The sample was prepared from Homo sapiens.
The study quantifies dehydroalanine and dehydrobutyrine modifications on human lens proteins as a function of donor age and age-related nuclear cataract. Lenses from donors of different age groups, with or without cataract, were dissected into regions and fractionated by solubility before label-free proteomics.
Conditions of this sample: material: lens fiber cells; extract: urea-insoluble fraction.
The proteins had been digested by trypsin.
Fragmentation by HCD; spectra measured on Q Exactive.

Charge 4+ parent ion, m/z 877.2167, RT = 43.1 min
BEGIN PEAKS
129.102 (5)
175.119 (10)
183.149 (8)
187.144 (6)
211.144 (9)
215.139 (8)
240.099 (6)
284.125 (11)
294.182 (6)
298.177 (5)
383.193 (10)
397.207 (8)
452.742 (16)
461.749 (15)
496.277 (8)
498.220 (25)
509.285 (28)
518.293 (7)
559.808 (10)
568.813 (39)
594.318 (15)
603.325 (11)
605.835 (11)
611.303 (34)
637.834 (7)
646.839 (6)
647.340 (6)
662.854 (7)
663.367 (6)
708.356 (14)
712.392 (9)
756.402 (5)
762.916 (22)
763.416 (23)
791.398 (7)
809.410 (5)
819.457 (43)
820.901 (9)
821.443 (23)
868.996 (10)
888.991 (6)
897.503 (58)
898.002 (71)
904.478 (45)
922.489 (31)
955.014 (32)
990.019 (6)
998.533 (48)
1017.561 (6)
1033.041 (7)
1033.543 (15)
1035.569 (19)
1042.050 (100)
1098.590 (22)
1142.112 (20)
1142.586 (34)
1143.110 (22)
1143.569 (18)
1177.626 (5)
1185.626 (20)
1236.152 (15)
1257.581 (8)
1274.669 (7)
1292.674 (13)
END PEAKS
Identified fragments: 175.119 = y1 +R, 605.835 = y11++, 662.854 = y12++ +N, 712.392 = y13++ +V, 762.916 = y14++ +T, 819.457 = y15++ +L, 868.996 = y16++ +V, 897.503 = y17++ +G, 955.014 = y18++ +D, 998.533 = y19++ +S, 1042.050 = y20++ +S, 1098.590 = y21++ +L, 1142.112 = y22++ +S, 1185.626 = y23++ +S, 1236.152 = y24++ +T, 211.144 = b2 +IP, 397.207 = b4 +AD, 496.277 = b5 +V, 611.303 = b6 +D, 708.356 = b7 +P, 821.443 = b8 +L, 922.489 = b9 +T, 1035.569 = b10 +I, 568.813 = y10-NH3++, 888.991 = y17-NH3++, 990.019 = y19-NH3++, 1033.041 = y20-H2O++, 1033.543 = y20-NH3++, 904.478 = b9-H2O, 1017.561 = b10-H2O, 183.149 = a2, 187.144 = int. LT-CO, 215.139 = int. LT, 284.125 = int. PAD, 383.193 = int. PADV, 498.220 = int. PADVD, 763.416 = y14++ isotope, 898.002 = y17++ isotope
Call: IPADVDPLTITSSLSSDGVLTVNGPRKQVSGPER
Match confidence: leaning, 70%
Also possible: PIADVDPLTITSSLSSDGVLTVNGPRKQVSGPER (doubtful, 25%)
The order of two neighbouring residues is in doubt.